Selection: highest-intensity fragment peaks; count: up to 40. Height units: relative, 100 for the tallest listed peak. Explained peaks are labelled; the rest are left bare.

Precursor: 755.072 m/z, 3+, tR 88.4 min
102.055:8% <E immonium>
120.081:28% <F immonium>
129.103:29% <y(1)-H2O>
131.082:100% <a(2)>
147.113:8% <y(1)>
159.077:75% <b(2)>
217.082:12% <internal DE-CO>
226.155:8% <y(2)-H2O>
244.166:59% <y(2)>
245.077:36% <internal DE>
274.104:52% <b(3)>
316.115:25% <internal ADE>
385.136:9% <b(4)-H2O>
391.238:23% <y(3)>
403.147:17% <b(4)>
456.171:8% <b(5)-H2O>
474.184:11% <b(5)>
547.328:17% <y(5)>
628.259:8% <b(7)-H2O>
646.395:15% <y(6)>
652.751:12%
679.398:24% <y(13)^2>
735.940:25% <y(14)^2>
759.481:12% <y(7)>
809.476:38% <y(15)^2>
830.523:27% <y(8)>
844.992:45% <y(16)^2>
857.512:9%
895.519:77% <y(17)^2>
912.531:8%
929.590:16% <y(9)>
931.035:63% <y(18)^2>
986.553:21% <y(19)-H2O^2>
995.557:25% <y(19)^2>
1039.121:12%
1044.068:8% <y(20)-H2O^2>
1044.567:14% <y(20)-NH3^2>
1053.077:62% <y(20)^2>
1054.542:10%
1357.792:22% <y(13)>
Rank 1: SADEATAFIGENKVAIVGVFPK
Confidence: 99%
Also possible: none found
Modified residues: none; Calculated monoisotopic mass: 2262.1896 Da; Backbone bonds with an ion: 16 of 21; Stretches of unproven order: S1-A2, G10-K13, G18-V19

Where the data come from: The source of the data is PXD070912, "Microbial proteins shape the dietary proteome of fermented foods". Sample details: material: tempeh; extract: SDS lysate, S-Trap tryptic peptides. The protease used was trypsin. Instrument: Orbitrap Exploris 480, HCD.